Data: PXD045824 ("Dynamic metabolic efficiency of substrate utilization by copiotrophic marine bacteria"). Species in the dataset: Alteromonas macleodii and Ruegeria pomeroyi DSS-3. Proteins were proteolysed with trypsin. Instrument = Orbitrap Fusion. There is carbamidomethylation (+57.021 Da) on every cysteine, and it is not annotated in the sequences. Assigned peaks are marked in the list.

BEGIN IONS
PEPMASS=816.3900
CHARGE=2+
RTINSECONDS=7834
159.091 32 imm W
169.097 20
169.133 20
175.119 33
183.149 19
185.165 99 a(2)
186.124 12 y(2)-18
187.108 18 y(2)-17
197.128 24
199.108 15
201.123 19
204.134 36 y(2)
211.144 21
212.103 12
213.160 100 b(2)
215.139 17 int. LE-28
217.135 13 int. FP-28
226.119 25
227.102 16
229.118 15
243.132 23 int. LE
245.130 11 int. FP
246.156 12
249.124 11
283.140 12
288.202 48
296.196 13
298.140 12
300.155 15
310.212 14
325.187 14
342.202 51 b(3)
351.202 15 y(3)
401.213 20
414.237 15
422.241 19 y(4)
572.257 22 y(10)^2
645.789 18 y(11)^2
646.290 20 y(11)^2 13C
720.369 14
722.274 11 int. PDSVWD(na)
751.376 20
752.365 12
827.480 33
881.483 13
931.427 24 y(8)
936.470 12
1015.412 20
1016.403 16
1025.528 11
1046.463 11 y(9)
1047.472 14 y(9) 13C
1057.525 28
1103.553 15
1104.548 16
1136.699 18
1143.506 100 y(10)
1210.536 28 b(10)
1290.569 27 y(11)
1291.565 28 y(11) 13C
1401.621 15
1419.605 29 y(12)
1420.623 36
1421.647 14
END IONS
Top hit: VLEFPDSVWDAFGK with a sodium ion in place of a proton (+21.982 Da); the site is not settled
Match confidence: fairly high
Alternative assignments: none in contention
Source protein: Bacterial extracellular solute-binding protein, family 7 (SPO2573, Q5LQB9); Taxon: Ruegeria pomeroyi; Observed mass: 1630.765 Da